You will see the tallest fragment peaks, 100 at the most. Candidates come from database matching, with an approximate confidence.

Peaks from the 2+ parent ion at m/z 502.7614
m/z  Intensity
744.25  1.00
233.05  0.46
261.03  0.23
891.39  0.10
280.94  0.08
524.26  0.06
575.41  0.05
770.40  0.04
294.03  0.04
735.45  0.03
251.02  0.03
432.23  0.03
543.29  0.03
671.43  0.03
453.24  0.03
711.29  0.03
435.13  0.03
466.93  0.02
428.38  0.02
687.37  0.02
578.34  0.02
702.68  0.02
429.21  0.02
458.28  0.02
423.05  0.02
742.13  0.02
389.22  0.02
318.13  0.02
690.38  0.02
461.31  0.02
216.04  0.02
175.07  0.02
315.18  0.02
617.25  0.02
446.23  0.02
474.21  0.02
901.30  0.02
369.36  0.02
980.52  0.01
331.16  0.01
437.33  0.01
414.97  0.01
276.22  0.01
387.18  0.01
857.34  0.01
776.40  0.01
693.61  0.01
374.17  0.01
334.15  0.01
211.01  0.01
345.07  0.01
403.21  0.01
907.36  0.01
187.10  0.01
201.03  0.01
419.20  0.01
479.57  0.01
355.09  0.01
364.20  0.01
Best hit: LFGYTEFK 99%
PTMs: none | Monoisotopic mass: 1003.5015 Da | Matched intensity: 66% | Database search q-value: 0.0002
Assigned peaks: 233.05: a2 | 261.03: b2 | 294.03: y2 | 453.24: a4 | 524.26: y4 | 687.37: y5 | 711.29: b6 | 744.25: y6 | 891.39: y7

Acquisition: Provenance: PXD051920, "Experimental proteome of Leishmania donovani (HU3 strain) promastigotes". Sample origin: Leishmania donovani. Sample conditions: strain: HU3; material: promastigote cells; time: mid-logarithmic growth phase; medium: RPMI with 10% fetal bovine serum and hemin. Digestion: trypsin. Instrument | LTQ Orbitrap Velos. Expect fragment mass errors of up to 0.5 m/z.